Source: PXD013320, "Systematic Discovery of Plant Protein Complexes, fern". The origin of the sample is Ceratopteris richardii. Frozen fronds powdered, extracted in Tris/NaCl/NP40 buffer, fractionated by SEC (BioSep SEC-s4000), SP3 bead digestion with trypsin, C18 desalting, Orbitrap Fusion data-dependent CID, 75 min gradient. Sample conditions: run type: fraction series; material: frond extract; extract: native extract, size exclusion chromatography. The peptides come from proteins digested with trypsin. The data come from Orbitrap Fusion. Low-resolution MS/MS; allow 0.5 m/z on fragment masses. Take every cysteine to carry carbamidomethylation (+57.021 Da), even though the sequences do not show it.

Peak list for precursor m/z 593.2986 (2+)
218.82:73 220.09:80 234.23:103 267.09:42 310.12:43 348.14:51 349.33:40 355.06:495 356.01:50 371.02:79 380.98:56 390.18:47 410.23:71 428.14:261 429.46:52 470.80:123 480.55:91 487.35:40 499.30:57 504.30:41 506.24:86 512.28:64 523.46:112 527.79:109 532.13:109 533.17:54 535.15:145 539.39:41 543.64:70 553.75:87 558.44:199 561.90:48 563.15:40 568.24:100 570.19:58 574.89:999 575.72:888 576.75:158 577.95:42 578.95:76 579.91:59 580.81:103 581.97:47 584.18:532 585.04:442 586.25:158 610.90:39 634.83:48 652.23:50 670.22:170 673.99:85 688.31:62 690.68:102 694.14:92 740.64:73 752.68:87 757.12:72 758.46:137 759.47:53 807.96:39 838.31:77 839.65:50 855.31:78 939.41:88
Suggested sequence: VFTSGHEPPSK
Estimated probability: 99%
Modifications: none; Formula: C53H80N14O17; Theoretical neutral mass: 1184.5826 Da; Matched intensity: 19%; Bonds covered: 6 of 10; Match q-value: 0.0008; Organism: Ceratopteris richardii; Residues whose order the peaks leave open: V1-F2, S4-G5, H6-E7, S10-K11
Assignments: [(584.18, "p-H2O^2"), (428.14, "y4"), (758.46, "b7"), (234.23, "y2"), (694.14, "y6"), (939.41, "y9"), (855.31, "b8"), (410.23, "y4-H2O"), (759.47, "b7 13C"), (348.14, "b3"), (539.39, "y5-H2O")]